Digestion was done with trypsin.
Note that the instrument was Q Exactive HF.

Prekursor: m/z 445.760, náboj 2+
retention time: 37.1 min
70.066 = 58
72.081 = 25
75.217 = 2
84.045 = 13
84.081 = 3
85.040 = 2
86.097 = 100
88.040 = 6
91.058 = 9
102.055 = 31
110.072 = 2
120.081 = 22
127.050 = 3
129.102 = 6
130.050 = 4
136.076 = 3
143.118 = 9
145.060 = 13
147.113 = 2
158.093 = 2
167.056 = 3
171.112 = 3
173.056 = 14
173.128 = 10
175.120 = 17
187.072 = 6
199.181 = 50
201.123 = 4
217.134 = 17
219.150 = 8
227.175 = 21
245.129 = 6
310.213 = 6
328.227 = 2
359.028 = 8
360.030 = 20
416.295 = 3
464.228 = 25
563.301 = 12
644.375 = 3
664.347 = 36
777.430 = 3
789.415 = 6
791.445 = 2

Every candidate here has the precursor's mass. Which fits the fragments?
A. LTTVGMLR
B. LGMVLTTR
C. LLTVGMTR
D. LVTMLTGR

Pick C, LLTVGMTR. The matched b and y ions number 2 for A, 3 for B, 7 for C and 2 for D.

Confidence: 0.99
Interpreted peaks:
imm L/I: 86.097
a2: 199.181
y6: 664.347
y4: 464.228
imm V: 72.081
b2: 227.175
y1: 175.120
y5: 563.301
internal TV-CO: 173.128
b3-H2O: 310.213
internal TV: 201.123
y7: 777.430
y1-NH3: 158.093
b3: 328.227